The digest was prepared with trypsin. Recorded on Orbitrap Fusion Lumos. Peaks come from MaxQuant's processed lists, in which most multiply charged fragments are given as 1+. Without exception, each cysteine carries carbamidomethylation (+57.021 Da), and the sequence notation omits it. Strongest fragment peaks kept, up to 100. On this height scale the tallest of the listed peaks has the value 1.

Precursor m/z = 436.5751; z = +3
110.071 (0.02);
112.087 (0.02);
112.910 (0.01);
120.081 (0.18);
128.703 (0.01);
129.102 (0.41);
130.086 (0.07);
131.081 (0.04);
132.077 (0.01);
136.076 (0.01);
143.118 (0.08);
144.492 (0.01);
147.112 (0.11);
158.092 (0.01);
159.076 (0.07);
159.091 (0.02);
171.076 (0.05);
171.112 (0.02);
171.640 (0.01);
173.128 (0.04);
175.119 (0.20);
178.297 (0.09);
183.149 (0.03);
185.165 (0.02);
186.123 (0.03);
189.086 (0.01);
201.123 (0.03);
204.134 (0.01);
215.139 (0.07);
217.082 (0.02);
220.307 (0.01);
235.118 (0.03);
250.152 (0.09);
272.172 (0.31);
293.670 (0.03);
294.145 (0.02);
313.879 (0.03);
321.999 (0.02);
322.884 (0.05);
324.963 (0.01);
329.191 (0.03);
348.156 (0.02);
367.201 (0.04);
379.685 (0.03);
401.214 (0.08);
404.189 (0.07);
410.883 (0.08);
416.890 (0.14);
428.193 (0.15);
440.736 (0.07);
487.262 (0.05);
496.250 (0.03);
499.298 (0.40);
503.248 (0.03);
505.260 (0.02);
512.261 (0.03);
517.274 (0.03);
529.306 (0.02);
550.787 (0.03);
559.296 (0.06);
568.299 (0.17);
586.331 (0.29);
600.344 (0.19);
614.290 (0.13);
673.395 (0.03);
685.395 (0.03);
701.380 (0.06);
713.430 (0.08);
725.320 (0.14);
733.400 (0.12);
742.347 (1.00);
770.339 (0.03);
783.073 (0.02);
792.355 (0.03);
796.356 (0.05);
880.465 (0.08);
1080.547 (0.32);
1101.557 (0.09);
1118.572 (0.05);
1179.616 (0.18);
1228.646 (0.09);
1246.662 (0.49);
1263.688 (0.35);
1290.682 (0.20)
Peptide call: KVAEFFGKEPR (high, 99%)
Modified residues: none | Calculated mass: 1306.7034 Da | Explained intensity: 25% | Precursor neutral mass: 1306.703 Da | Order taken from the database: none
Annotation: y9 1080.547 | y2 272.172 | y5 586.331 | y1 175.119 | y10 1179.616 | imm. F 120.081 | y6 733.400 | y3 401.214 | y7 880.465 | y7^2 440.736 | y6^2 367.201 | y5^2 293.670 | y8-H2O^2 496.250 | y4 529.306 | y8^2 505.260 | int AEF 348.156 | imm. R-NH3 112.087 | y1-NH3 158.092